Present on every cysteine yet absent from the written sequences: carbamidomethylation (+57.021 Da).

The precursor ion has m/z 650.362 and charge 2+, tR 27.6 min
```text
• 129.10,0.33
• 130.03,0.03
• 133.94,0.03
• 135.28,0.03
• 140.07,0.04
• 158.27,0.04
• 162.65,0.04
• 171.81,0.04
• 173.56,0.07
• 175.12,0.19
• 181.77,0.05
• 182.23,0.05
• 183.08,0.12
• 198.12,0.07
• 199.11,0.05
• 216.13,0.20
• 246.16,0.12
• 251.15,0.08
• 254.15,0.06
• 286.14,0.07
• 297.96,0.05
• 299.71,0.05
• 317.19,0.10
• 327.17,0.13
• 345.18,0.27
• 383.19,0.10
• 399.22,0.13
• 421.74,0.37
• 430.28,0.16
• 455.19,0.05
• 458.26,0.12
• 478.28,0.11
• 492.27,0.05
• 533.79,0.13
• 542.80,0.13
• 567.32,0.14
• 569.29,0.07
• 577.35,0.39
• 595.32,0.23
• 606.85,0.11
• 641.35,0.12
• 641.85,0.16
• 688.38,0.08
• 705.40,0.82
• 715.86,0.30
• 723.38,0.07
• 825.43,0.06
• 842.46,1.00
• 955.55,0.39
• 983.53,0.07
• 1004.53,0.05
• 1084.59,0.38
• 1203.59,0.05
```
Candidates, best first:
1. SKELHQFLAAR (very strong)
PTMs: none | Monoisotopic mass: 1298.7095 Da | Matched intensity: 77% | Measured neutral mass: 1298.709 Da
What each peak is: 175.12 -> y1; 198.12 -> b2-18; 199.11 -> b2-17; 216.13 -> b2; 246.16 -> y2; 251.15 -> int. LH; 317.19 -> y3; 327.17 -> b3-18; 345.18 -> b3; 421.74 -> y7^2; 430.28 -> y4; 458.26 -> b4; 478.28 -> y8^2; 492.27 -> b8^2; 533.79 -> y9-18^2; 542.80 -> y9^2; 567.32 -> a5; 577.35 -> y5; 595.32 -> b5; 606.85 -> y10^2; 641.35 -> prec-18^2; 641.85 -> prec-17^2; 688.38 -> y6-17; 705.40 -> y6; 723.38 -> b6; 825.43 -> y7-17; 842.46 -> y7; 955.55 -> y8; 983.53 -> b8; 1084.59 -> y9

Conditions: The digest was prepared with trypsin. The instrument was Orbitrap Fusion.